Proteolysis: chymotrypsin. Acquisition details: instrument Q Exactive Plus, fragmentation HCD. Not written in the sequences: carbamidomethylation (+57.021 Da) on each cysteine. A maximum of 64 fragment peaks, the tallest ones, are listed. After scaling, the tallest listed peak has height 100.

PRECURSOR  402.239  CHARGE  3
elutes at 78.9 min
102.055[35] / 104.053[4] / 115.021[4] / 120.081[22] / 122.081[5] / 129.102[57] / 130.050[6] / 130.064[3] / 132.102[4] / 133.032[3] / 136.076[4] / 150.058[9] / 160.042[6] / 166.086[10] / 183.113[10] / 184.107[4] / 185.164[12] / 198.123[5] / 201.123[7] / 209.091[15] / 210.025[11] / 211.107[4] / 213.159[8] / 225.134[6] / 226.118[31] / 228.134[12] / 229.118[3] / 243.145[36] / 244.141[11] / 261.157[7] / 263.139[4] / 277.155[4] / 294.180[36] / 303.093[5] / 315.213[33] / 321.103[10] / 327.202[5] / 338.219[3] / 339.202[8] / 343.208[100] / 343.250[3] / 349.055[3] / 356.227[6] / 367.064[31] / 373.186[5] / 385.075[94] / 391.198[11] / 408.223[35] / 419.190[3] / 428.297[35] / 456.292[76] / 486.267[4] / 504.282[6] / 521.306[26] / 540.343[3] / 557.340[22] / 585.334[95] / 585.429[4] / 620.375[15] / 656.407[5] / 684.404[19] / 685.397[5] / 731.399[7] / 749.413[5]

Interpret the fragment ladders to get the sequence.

Precursor m/z 402.239, charge 3+, neutral mass 1203.695 Da.

The y series is read from the C-terminus and starts from water plus a proton (19.018):
y1 166.086: +147.068 = F
y2 294.180: +128.094 = K
y3 408.223: +114.043 = N
y4 521.306: +113.083 = L/I
y5 620.375: +99.069 = V
y6 749.413: +129.038 = E
Last y ion to MH+: 455.29 = a gap, left open

Start at 1.007 (a proton) and follow the b series from the N-terminus:
b2 244.141: +243.134 = a gap, perhaps D + K, or R + S
b3 343.208: +99.067 = V
b4 456.292: +113.084 = L/I
b5 585.334: +129.042 = E
b6 684.404: +99.070 = V

That gives [gap 243.134]VLEVLNKF; these steps do not settle the rest. Read L as L or I.

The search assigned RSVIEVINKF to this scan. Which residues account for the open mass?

RS accounts for the 243.134 gap (calc. 243.133).
Whole peptide: calculated 1203.698 Da, measured 1203.695.

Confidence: secure
Ion assignments:
  166.086 y1
  294.180 y2
  408.223 y3
  521.306 y4
  261.157 y4^2
  620.375 y5
  749.413 y6
  244.141 b2
  343.208 b3
  456.292 b4
  585.334 b5
  684.404 b6
  277.155 y2-NH3
  391.198 y3-NH3
  504.282 y4-NH3
  315.213 a3
  428.297 a4
  557.340 a5
  656.407 a6
  185.164 int(VI-CO)
  201.123 int(EV-CO)
  211.107 int(EV-H2O)
  213.159 int(VI)
  228.134 int(IN)
  229.118 int(EV)
  243.145 int(NK)
  327.202 int(VIN)
  356.227 int(INK)
  102.055 immonium E
  120.081 immonium F